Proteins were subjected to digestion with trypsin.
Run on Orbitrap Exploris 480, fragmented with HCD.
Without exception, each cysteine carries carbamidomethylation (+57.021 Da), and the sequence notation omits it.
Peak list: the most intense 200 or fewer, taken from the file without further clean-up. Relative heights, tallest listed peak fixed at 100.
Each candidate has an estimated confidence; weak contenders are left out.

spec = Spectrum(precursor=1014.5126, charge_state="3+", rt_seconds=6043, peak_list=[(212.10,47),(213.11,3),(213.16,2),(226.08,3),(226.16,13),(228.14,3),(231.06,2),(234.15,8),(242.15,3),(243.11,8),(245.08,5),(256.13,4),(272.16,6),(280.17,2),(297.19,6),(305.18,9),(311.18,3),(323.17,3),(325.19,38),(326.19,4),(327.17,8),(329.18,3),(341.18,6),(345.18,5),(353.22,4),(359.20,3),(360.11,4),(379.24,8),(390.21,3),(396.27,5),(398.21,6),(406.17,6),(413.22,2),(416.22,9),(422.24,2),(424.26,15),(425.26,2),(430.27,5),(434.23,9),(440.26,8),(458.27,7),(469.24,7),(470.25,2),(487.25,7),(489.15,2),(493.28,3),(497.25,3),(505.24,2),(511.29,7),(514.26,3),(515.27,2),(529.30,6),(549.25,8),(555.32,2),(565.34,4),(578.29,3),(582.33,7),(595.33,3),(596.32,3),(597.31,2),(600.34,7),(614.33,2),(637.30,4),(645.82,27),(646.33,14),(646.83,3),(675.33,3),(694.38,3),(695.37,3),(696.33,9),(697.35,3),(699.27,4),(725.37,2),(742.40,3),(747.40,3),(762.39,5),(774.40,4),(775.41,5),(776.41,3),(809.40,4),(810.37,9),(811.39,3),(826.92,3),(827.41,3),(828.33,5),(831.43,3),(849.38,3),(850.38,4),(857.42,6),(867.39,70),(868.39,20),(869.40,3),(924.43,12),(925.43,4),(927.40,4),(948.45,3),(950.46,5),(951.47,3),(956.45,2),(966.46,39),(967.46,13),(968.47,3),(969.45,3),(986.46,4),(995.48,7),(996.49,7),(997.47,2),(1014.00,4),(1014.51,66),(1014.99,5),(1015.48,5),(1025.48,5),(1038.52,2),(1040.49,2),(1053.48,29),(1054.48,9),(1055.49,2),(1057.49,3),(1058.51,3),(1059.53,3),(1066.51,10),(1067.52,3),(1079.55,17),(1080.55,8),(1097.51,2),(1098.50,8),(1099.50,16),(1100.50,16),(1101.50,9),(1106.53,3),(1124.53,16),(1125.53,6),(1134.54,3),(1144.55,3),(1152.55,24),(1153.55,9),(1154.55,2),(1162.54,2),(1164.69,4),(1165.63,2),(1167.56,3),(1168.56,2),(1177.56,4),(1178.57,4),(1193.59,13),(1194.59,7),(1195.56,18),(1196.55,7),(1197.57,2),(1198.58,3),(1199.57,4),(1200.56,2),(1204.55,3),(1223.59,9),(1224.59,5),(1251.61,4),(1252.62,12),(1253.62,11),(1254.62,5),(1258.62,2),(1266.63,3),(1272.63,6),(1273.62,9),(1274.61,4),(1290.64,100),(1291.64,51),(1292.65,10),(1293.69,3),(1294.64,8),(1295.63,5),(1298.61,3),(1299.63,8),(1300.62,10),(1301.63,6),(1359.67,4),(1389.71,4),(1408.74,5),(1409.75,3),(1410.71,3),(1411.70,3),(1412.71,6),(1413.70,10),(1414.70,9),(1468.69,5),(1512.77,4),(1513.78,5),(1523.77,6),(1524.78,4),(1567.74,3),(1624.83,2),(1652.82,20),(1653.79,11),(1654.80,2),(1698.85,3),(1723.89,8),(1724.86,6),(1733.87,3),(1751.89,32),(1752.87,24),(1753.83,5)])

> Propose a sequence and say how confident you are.
IASSVAAPKPLEEDDEVPNLVGNFDEASK [99%]

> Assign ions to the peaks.
234.15,y2
305.18,y3
434.23,y4
549.25,y5
696.33,y6
810.37,y7
867.39,y8
966.46,y9
1079.55,y10
1193.59,y11
1290.64,y12
645.82,y12 2+
1389.71,y13
695.37,y13 2+
272.16,b3
359.20,b4
458.27,b5
529.30,b6
600.34,b7
1408.74,b14
1523.77,b15
762.39,b15 2+
1652.82,b16
826.92,b16 2+
1751.89,b17
416.22,y4-H2O
849.38,y8-H2O
948.45,y9-H2O
1272.63,y12-H2O
1273.62,y12-NH3
637.30,y12-NH3 2+
1100.50,y20-NH3 2+
341.18,b4-H2O
440.26,b5-H2O
511.29,b6-H2O
582.33,b7-H2O
1733.87,b17-H2O
430.27,a5
1624.83,a16
1723.89,a17
1014.51,prec 3+
212.10,int(PN)
213.16,int(LV)
226.16,int(PK)
228.14,int(NL)
231.06,int(DD)
242.15,int(VAA)
245.08,int(ED)
297.19,int(APK)
311.18,int(VPN)
325.19,int(PNL)
329.18,int(SVAA)
345.18,int(ASSV)
360.11,int(EDD)
424.26,int(VPNL)
489.15,int(EEDD)
565.34,int(PKPLE)
595.33,int(PNLVGN)
694.38,int(PKPLEE)
213.11,int(PN) M+1
326.19,int(PNL) M+1
425.26,int(VPNL) M+1
646.33,y12 2+ M+1
646.83,y12 2+ M+2
827.41,b16 2+ M+1
868.39,y8 M+1
869.40,y8 M+2
967.46,y9 M+1
968.47,y9 M+2
1080.55,y10 M+1
1194.59,y11 M+1
1291.64,y12 M+1
1292.65,y12 M+2
1409.75,b14 M+1
1524.78,b15 M+1

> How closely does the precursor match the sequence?
Calculated m/z 1014.5032 implies an error of +9.3 ppm.